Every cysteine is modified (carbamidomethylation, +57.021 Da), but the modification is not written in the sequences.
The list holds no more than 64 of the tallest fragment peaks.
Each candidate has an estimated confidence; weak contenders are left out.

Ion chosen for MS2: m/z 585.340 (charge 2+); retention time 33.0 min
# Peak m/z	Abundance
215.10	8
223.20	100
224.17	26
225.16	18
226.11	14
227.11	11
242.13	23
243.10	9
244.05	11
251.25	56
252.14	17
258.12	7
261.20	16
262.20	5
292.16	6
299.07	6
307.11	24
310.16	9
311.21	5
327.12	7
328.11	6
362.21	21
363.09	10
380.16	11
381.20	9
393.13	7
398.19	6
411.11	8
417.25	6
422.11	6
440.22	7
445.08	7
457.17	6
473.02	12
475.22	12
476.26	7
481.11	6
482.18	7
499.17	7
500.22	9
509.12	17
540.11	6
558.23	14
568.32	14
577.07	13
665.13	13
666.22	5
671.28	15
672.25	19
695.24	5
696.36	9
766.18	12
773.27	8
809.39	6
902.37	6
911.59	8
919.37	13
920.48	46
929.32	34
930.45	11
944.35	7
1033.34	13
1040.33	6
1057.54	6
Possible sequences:
1. HIFTPVLTNK (high)
Modifications: none
Share of listed intensity explained: 36%
Backbone bonds with an ion: 6 of 9
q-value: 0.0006
Organism: Bacillus subtilis
Measured neutral mass: 1168.665 Da
Order not shown by the fragments: H1-I2, P5-V6, N9-K10
Fragment assignments: 223.20 = a2, 251.25 = b2, 362.21 = y3, 261.20 = y2, 671.28 = y6, 568.32 = a5, 919.37 = y8, 475.22 = y4, 380.16 = b3-H2O, 244.05 = y2-NH3, 499.17 = b4, 481.11 = b4-H2O, 457.17 = y4-H2O, 902.37 = y8-NH3, 398.19 = b3, 695.24 = b6

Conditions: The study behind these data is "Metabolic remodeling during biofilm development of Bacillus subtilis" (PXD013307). The sample was sourced from Bacillus subtilis subsp. subtilis NCIB 3610 = ATCC 6051 = DSM 10. Proteolytic enzyme: trypsin. Fragmentation technique: HCD. MS2 resolution: low (0.5 m/z tolerance).